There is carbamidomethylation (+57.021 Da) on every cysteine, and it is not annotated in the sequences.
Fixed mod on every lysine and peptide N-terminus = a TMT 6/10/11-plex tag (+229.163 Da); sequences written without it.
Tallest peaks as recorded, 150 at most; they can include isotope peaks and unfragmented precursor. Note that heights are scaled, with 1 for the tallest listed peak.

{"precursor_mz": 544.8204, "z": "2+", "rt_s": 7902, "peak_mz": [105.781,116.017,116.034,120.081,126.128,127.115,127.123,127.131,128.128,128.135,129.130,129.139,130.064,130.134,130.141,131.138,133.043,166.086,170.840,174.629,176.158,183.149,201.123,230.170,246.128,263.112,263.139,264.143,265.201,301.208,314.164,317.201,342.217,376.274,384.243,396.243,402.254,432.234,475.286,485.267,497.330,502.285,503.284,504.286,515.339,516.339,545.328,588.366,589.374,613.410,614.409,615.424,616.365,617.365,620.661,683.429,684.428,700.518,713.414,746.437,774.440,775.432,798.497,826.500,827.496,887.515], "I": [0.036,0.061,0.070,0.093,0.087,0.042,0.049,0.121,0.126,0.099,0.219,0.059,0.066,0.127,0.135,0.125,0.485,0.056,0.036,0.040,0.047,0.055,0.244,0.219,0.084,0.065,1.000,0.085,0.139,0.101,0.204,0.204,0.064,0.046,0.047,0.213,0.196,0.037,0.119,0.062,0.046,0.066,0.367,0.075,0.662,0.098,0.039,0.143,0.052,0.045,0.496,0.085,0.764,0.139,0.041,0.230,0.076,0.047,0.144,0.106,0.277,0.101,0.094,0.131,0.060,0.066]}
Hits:
1. SWLPIPF 0.99
Elemental formula: C53[13C]4H82N9[15N]O11
Monoisotopic mass: 1087.6269 Da
Mass error: -0.6 ppm
Share of listed intensity explained: 49%
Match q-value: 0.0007
Residues whose order the peaks leave open: none
Assignments: 120.08 [imm(F)], 126.13 [tag reporter], 127.12 [tag reporter], 127.13 [tag reporter], 128.13 [tag reporter], 128.14 [tag reporter], 129.13 [tag reporter], 129.14 [tag reporter], 130.13 [tag reporter], 130.14 [tag reporter], 131.14 [tag reporter], 166.09 [y1], 230.17 [whole tag], 263.14 [y2], 264.14 [y2 M+1], 317.20 [b1], 475.29 [a2], 485.27 [b2-H2O], 503.28 [b2], 504.29 [b2 M+1], 588.37 [a3], 589.37 [a3 M+1], 616.37 [b3], 617.37 [b3 M+1], 713.41 [b4], 826.50 [b5]

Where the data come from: Species: Canis lupus familiaris. Proteins were cut into peptides with trypsin. Measured on Q Exactive Plus.